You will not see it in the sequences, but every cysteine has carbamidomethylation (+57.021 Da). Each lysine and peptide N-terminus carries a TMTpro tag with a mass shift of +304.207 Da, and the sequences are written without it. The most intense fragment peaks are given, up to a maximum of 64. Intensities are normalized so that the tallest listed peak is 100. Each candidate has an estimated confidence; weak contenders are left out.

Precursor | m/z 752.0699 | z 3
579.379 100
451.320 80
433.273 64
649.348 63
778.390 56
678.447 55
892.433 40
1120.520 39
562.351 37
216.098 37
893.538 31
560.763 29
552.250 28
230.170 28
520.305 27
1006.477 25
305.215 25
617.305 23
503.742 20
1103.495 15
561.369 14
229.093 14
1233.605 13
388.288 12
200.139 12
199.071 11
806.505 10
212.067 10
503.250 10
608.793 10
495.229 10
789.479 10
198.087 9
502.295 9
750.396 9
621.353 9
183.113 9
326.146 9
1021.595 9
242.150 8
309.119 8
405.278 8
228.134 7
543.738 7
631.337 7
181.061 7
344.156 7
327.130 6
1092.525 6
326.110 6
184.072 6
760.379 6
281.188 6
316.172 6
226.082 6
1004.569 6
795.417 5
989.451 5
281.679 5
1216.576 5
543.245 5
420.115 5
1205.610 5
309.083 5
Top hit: QSEENNNLQSQVQK 0.99
Modified residues: only the fixed ones; Formula: C81[13C]14H158N24[15N]4O34; Monoisotopic mass: 2253.1846 Da; Precursor mass error: +1.4 ppm; Matched intensity: 76%; Backbone bonds with an ion: 13 of 13; Taxon: Homo sapiens; Order not shown by the fragments: none
Interpreted peaks:
- 198.087: internal QS-H2O
- 200.139: internal NL-CO
- 216.098: internal QS
- 228.134: internal NL
- 229.093: internal NN
- 242.150: internal LQ
- 281.679: y2-NH3^2
- 305.215: intact tag
- 326.146: internal QSQ-H2O
- 344.156: internal QSQ
- 405.278: a1
- 433.273: b1
- 451.320: y1
- 502.295: b2-H2O
- 520.305: b2
- 561.369: y2-H2O
- 562.351: y2-NH3
- 579.379: y2
- 621.353: a3
- 631.337: b3-H2O
- 649.348: b3
- 678.447: y3
- 750.396: a4
- 760.379: b4-H2O
- 778.390: b4
- 789.479: y4-NH3
- 806.505: y4
- 892.433: b5
- 893.538: y5
- 989.451: b6-NH3
- 1004.569: y6-NH3
- 1006.477: b6
- 1021.595: y6
- 1092.525: a7
- 1103.495: b7-NH3
- 1120.520: b7
- 1205.610: a8
- 1216.576: b8-NH3
- 1233.605: b8

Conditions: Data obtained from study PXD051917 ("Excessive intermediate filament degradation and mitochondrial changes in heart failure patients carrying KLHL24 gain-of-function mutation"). Sample from Homo sapiens. The proteins had been digested by trypsin. Spectra were recorded on Orbitrap Exploris 480 using HCD fragmentation.